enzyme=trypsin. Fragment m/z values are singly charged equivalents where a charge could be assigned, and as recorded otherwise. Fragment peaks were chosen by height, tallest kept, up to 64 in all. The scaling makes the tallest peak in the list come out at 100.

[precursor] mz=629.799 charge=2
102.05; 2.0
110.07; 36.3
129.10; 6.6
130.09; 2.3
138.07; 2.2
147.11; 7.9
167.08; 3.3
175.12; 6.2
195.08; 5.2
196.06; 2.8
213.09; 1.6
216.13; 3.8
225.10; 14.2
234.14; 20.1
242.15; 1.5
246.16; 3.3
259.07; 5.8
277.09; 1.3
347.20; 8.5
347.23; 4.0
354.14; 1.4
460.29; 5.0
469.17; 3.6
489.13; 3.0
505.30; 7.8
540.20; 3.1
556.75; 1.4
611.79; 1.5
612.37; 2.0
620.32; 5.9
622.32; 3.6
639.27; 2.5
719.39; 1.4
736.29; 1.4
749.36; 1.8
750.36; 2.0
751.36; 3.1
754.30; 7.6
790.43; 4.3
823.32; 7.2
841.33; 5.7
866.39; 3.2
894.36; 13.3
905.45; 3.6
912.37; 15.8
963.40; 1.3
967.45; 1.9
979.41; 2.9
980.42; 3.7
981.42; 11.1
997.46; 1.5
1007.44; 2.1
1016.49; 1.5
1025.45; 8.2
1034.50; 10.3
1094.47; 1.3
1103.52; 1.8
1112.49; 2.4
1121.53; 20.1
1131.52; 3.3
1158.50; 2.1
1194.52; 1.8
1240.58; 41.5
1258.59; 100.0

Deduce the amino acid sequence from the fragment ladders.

The precursor ion at m/z 629.799 carries charge 2+, so its neutral mass is 1257.583 Da.

y ions, from the C-terminus, starting at water plus a proton (19.018):
y1 147.11: +128.09 = K
y2 234.14: +87.03 = S
y3 347.23: +113.09 = L/I
y5 505.30: +158.07 = a gap (could be A + S, or G + T, in either order)
y6 620.32: +115.02 = D
y7 719.39: +99.07 = V
y8 790.43: +71.04 = A
y9 905.45: +115.02 = D
y10 1034.50: +129.05 = E
y11 1121.53: +87.03 = S
Remainder from the last y ion to MH+: 137.06 = H

b series read N-terminus first; origin at a proton (1.007):
b2 225.10: +224.09 = a gap (could be H + S, in either order)
b3 354.14: +129.04 = E
b4 469.17: +115.03 = D
b5 540.20: +71.03 = A
b6 639.27: +99.07 = V
b7 754.30: +115.03 = D
b8 841.33: +87.03 = S
b9 912.37: +71.04 = A
b10 1025.45: +113.08 = L/I
b11 1112.49: +87.04 = S
Gap between the last b ion and the whole peptide (MH+, less water): 128.09 = K

Peptide: HSEDAVDSAISK | calculated mass: 1257.584 Da. The steps do not tell L from I, so the letters chosen there are not shown by the ladders.

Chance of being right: 99%
Peak identities: 102.05 (imm E); 110.07 (imm H); 129.10 (y1-H2O+); 130.09 (y1-NH3+); 147.11 (y1+); 216.13 (y2-H2O+); 225.10 (b2+); 234.14 (y2+); 347.23 (y3+); 354.14 (b3+); 469.17 (b4+); 505.30 (y5+); 540.20 (b5+); 556.75 (b11++); 620.32 (y6+); 639.27 (b6+); 719.39 (y7+); 736.29 (b7-H2O+); 754.30 (b7+); 790.43 (y8+); 823.32 (b8-H2O+); 841.33 (b8+); 894.36 (b9-H2O+); 905.45 (y9+); 912.37 (b9+); 997.46 (a10+); 1007.44 (b10-H2O+); 1016.49 (y10-H2O+); 1025.45 (b10+); 1034.50 (y10+); 1094.47 (b11-H2O+); 1103.52 (y11-H2O+); 1112.49 (b11+); 1121.53 (y11+); 1258.59 (p+)